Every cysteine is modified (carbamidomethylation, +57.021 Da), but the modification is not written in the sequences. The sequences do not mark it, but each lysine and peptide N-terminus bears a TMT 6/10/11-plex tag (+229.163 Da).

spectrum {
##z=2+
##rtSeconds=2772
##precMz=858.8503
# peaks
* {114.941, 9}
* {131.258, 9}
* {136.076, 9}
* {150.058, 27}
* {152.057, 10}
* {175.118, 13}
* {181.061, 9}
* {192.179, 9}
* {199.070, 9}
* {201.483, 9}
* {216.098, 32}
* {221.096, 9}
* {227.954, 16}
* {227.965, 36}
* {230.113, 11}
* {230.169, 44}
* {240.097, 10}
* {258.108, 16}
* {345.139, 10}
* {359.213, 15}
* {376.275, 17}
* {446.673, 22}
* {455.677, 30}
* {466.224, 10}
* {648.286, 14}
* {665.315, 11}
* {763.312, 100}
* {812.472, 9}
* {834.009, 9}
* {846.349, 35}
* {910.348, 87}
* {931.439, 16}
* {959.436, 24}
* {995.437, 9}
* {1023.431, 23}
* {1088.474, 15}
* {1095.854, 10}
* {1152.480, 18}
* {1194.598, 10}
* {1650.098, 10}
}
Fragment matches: 150.058 y_1 +M | 221.096 y_2 +A | 359.213 b_1 +E | 648.286 b_3 +CE | 763.312 b_4 +D | 910.348 b_5 +M(ox) | 1023.431 b_6 +I | 1152.480 b_7 +E | 846.349 b_5-CH4SO | 959.436 b_6-CH4SO | 1088.474 b_7-CH4SO | 995.437 a_6 | 345.139 int ESQ | 230.169 cleaved tag
Top hit: ECEDM(ox)IESQEAM
Conf.: 99%
Other possibilities: nothing close
Formula: C64[13C]4H110N15[15N]O29S3
Error: -1.8 ppm
Cleavages seen: 8 of 11
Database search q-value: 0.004

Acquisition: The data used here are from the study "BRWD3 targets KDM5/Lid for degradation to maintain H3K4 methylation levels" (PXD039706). Origin (species): Drosophila melanogaster. The peptides result from digestion with trypsin. The spectra come from Orbitrap Fusion, and fragmentation was by HCD.